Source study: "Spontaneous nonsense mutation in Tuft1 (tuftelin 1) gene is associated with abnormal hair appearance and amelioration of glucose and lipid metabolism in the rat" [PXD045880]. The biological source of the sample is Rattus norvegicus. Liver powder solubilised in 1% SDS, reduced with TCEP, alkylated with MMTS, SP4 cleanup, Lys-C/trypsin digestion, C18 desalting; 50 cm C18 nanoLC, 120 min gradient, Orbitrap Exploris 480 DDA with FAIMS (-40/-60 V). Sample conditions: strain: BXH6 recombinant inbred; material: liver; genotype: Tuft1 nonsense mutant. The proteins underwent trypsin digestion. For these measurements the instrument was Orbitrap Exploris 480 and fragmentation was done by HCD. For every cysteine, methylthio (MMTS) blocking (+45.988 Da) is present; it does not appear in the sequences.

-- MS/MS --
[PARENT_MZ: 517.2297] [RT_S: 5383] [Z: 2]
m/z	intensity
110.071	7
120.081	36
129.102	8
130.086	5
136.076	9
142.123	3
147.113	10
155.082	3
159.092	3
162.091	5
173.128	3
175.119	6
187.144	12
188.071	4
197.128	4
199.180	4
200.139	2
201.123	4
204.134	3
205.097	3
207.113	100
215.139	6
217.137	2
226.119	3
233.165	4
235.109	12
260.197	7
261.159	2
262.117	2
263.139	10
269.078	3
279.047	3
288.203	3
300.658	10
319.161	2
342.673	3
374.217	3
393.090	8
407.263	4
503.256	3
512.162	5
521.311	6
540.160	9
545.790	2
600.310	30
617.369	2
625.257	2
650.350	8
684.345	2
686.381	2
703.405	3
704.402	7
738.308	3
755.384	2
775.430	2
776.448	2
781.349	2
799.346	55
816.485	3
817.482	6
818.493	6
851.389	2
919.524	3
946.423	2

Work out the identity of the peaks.
y1 at 147.113 | y2 at 260.197 | y3 at 407.263 | y4 at 521.311 | y4 2+ at 261.159 | y5 at 650.350 | y6 at 799.346 | y7 at 946.423 | b2 at 235.109 | y1-H2O at 129.102 | y1-NH3 at 130.086 | y6-H2O at 781.349 | a2 at 207.113 | internal NF at 262.117 | internal CE at 279.047 | internal CEN at 393.090 | internal FCEN at 540.160 | immonium F at 120.081

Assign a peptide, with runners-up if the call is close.
SFCENFLK, 0.99